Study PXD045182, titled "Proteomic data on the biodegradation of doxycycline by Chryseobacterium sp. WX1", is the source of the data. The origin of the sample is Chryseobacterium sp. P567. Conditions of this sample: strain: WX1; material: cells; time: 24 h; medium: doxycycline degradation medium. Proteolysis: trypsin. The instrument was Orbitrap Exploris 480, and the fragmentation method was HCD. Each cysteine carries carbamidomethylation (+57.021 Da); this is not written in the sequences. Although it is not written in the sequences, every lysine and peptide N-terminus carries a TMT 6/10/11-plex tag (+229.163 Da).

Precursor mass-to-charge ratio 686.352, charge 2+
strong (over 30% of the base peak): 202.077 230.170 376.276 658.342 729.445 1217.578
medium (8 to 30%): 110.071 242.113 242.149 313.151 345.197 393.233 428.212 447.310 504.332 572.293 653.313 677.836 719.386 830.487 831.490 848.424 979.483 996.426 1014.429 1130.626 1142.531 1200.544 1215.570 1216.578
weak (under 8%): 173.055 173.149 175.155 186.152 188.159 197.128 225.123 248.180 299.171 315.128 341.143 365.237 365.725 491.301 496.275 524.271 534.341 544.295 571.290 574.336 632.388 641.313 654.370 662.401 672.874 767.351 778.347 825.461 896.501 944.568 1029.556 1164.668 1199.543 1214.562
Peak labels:
cleaved tag: 230.170
a1: 365.237
y1: 376.276
b1: 393.233
y2: 491.301
a2: 496.275
b2: 524.271
b3: 653.313
parent-NH3++: 677.836
y4: 719.386
b4: 767.351
y5: 848.424
y6: 979.483
b6: 996.426
Putative peptide: YMENNDK - 0.98
Elemental formula: C53[13C]8H96N12[15N]2O19S; Share of listed intensity explained: 32%; Order not shown by the fragments: none